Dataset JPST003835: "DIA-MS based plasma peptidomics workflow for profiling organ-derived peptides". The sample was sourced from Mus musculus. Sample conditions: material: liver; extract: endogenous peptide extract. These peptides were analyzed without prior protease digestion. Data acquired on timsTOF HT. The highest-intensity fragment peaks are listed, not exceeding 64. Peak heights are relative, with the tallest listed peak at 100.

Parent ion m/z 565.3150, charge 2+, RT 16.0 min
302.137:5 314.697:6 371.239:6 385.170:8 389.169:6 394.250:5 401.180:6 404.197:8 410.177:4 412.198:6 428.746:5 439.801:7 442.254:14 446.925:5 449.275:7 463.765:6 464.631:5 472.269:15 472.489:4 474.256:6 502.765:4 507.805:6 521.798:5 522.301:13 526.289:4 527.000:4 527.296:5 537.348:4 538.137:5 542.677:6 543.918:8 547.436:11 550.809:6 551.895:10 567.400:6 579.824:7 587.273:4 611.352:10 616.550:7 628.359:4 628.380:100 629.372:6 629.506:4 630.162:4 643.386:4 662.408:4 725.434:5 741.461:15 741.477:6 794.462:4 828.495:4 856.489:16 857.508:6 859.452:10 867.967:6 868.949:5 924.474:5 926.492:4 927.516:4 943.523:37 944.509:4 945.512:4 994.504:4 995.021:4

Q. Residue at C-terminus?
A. D = aspartate.

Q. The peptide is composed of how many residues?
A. 10 residues.

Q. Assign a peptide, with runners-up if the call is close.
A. SVSDLPKRLD (confidence 0.99)

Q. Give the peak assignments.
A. 628.380 = y(5), 943.523 = y(8), 856.489 = y(7), 741.461 = y(6), 472.269 = y(8)^2, 442.254 = b(8)^2, 611.352 = y(5)-17, 314.697 = y(5)^2, 389.169 = b(4), 371.239 = y(6)^2, 302.137 = int(VSD), 428.746 = y(7)^2, 521.798 = y(9)^2, 926.492 = y(8)-17

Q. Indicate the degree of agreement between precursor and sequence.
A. Theoretical m/z 565.3142; mass error +1.4 ppm.

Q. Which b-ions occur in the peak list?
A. b4 and b8.